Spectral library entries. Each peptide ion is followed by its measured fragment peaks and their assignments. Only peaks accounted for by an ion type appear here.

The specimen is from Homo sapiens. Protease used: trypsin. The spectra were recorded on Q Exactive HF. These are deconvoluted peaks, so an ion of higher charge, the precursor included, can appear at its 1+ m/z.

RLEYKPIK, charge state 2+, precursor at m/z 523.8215
147.113 22 y1
183.149 43 internal PI-CO
211.144 13 internal PI
226.155 5 internal KP
253.166 7 b2-NH3
260.196 6 y2
270.189 3 b2
292.165 5 internal YK
357.250 14 y3
371.238 4 a3
380.229 8 y6-H2O^2
382.208 9 b3-NH3
385.218 3 b6-H2O^2
399.234 25 b3
450.768 3 b7^2
534.305 11 a4
545.271 7 b4-NH3
562.299 27 b4
673.367 32 b5-NH3
690.393 100 b5
787.447 39 b6
872.536 64 a7
900.533 5 b7
Probability correct: 99%

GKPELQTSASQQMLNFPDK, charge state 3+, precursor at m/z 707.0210
147.113 22 y1
169.097 40 b2-NH3
186.124 26 b2
245.111 11 y2-NH3
340.183 29 internal PEL
359.192 100 y3
468.242 27 internal PELQ
487.741 8 y8-H2O^2
506.261 28 y4
620.303 27 y5
733.386 36 y6
864.423 49 y7
912.474 9 b9
992.477 9 y8
1103.510 7 y9-NH3
Probability correct: 99%

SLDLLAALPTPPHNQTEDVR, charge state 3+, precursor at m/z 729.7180
157.133 2 internal LA-CO
171.113 6 internal PT-CO
173.128 25 a2
175.119 11 y1
181.097 6 internal PT-H2O
185.128 7 internal LA
199.108 6 internal PT
199.181 3 internal LL-CO
201.123 25 b2
211.143 4 internal LP
227.175 3 internal LL
229.118 7 internal LD
256.164 10 internal LAA
274.187 53 y2
298.137 5 b3-H2O
316.150 36 b3
342.202 5 internal LDL
401.237 3 a4
429.235 5 b4
499.735 8 y8^2
542.319 3 b5
861.405 12 y7
998.464 6 y8
1095.521 30 y9
1192.569 100 y10
1293.626 3 y11
1390.670 23 y12
Probability correct: 99%